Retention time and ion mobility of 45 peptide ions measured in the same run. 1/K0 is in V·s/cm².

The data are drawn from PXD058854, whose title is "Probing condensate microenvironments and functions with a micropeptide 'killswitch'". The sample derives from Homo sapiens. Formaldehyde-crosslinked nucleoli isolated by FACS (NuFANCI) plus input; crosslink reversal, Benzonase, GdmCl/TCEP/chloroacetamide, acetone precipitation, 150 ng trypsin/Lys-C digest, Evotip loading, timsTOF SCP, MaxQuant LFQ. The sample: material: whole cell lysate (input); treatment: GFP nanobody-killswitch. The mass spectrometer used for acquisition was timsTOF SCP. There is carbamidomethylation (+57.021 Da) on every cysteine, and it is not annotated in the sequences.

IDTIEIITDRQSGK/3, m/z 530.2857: 30.6 min, 1/K0 0.801
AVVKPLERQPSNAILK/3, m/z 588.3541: 30.3 min, 1/K0 0.899
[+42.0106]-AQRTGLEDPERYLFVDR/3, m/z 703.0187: 42.6 min, 1/K0 0.916
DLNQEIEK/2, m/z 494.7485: 17.8 min, 1/K0 0.861
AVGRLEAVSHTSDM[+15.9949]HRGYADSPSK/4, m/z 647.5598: 17.1 min, 1/K0 0.900
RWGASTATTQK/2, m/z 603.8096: 12.1 min, 1/K0 0.917
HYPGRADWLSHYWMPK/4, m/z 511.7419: 38.2 min, 1/K0 0.833
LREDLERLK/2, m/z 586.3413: 17.8 min, 1/K0 0.921
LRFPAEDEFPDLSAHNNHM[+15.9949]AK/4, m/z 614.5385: 35.2 min, 1/K0 0.882
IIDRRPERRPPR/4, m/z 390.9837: 10.9 min, 1/K0 0.699
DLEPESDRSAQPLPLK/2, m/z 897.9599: 29.5 min, 1/K0 1.110
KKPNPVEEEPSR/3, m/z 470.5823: 11.2 min, 1/K0 0.784
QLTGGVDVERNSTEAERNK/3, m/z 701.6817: 16.3 min, 1/K0 0.957
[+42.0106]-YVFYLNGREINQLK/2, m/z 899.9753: 42.8 min, 1/K0 1.109
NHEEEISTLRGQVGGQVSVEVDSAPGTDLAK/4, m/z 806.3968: 35.9 min, 1/K0 1.047
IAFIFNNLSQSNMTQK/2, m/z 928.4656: 46.4 min, 1/K0 1.136
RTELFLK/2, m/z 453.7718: 23.6 min, 1/K0 0.828
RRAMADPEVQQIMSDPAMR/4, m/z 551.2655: 32.2 min, 1/K0 0.854
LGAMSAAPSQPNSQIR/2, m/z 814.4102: 23.5 min, 1/K0 1.029
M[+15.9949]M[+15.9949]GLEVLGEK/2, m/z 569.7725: 40.7 min, 1/K0 0.831
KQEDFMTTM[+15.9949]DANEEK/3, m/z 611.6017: 25.4 min, 1/K0 0.881
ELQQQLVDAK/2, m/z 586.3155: 21.9 min, 1/K0 0.920
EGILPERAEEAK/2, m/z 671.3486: 20.3 min, 1/K0 0.987
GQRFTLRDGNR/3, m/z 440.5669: 13.8 min, 1/K0 0.731
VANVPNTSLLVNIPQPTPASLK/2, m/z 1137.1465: 48.6 min, 1/K0 1.257
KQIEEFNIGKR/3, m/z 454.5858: 19.4 min, 1/K0 0.734
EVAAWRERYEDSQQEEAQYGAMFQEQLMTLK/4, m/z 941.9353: 48.2 min, 1/K0 1.079
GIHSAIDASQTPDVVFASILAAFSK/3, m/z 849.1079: 63.5 min, 1/K0 1.103
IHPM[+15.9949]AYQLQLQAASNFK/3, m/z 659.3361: 35.9 min, 1/K0 0.876
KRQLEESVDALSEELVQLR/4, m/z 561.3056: 46.2 min, 1/K0 0.862
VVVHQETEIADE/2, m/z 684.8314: 19.7 min, 1/K0 0.958
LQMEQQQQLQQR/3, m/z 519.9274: 18.6 min, 1/K0 0.766
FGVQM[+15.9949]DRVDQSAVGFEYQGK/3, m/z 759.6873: 37.8 min, 1/K0 0.898
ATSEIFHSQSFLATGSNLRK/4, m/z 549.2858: 33.7 min, 1/K0 0.877
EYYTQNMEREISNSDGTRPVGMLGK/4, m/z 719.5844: 34.9 min, 1/K0 0.941
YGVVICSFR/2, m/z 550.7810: 28.1 min, 1/K0 0.870
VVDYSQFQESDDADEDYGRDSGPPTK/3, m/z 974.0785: 27.6 min, 1/K0 1.028
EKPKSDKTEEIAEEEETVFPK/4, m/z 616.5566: 28.4 min, 1/K0 0.900
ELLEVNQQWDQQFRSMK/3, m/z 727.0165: 38.8 min, 1/K0 0.917
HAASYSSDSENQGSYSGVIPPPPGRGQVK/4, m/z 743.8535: 25.6 min, 1/K0 0.970
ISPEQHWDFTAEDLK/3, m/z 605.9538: 37.0 min, 1/K0 0.853
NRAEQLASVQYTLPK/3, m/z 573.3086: 31.0 min, 1/K0 0.874
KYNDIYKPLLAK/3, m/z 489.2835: 27.6 min, 1/K0 0.836
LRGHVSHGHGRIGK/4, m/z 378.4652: 10.2 min, 1/K0 0.707
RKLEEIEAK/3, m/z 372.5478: 12.2 min, 1/K0 0.702